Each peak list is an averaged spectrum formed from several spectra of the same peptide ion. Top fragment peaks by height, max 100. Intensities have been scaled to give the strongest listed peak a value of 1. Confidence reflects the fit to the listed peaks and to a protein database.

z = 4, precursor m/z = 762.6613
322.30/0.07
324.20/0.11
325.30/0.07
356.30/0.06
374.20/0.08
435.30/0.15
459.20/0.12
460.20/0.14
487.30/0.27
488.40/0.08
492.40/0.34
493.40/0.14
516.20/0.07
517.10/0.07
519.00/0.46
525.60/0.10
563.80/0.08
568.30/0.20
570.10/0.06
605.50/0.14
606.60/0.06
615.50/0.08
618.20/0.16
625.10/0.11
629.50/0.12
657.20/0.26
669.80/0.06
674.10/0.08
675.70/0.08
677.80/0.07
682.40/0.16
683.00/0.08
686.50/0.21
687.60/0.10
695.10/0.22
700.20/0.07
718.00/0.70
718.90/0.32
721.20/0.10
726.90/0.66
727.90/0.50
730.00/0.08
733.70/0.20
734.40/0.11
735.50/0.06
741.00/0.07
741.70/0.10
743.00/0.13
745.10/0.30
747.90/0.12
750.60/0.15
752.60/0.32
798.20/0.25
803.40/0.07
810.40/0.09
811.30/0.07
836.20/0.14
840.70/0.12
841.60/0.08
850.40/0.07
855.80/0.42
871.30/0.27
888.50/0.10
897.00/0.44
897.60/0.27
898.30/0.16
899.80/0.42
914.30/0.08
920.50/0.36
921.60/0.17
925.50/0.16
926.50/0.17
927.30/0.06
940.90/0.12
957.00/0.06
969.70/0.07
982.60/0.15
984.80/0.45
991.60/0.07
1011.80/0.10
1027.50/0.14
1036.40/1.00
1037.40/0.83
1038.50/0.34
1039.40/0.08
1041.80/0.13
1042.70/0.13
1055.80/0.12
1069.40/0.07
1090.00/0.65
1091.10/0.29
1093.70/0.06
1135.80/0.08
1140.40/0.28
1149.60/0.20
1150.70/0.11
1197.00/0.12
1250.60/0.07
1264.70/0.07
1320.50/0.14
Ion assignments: 615.50 = y5; 686.50 = y6 +A; 920.50 = y8 +PH; 1135.80 = y10 +SK; 568.30 = y10 2+; 682.40 = y12 2+ +EV; 718.00 = y13 2+ +A; 855.80 = y15 2+ +YL; 899.80 = y16 2+ +S; 984.80 = y18 2+ +GL; 1090.00 = y20 2+ +PL; 726.90 = y20 3+; 1140.40 = y21 2+ +T; 1197.00 = y22 2+ +L; 1250.60 = b13; 957.00 = b19 2+; 991.60 = b20-H2O 2+; 687.60 = y6 iso1; 921.60 = y8 iso1
Ranking:
* [Acetyl]-APDCGGILTPLGLSYLAEVSKPHAEVVLR	99%
Modifications: acetylation on the N-terminus
Monoisotopic mass: 3046.6161 Da
Intensity explained: 28%
Source protein: Protein TENP (TENP, O42273)
Position in protein: 16-44
Organism: Gallus gallus
Order not fixed by the main ion series: A1-I7, P10-L11, G12-L13, Y15-L16, E18-V19, S20-K21, P22-H23, E25-R29

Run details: Material from Gallus gallus was analysed. Fragmentation mode: CID. Fragments were measured at unit resolution, so match them within 0.5 m/z.